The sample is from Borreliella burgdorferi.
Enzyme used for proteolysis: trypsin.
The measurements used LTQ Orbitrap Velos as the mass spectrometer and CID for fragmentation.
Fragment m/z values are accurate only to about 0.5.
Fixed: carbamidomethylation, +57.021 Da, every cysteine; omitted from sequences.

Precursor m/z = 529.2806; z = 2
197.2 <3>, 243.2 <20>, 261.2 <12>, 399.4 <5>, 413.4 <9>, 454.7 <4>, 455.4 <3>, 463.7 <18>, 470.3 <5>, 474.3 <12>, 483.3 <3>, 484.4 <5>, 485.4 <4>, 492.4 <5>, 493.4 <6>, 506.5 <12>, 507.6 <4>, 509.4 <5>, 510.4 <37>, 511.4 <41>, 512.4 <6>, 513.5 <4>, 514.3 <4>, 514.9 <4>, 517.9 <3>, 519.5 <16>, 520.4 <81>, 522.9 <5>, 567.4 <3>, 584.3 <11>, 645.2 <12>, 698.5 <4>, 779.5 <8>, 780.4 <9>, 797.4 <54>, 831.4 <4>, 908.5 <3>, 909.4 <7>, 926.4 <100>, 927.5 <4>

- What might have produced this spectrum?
  ILGEGNGGVEL
Confidence in the match: 0.99

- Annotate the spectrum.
  y2 261.2 | y5 474.3 | y7 645.2 | y9 831.4 | b4 413.4 | b5 470.3 | b6 584.3 | b8 698.5 | b9 797.4 | b10 926.4 | y2-H2O 243.2 | b6-NH3 567.4 | b9-H2O 779.5 | b9-NH3 780.4 | b10-H2O 908.5 | b10-NH3 909.4 | parent-H2O++ 520.4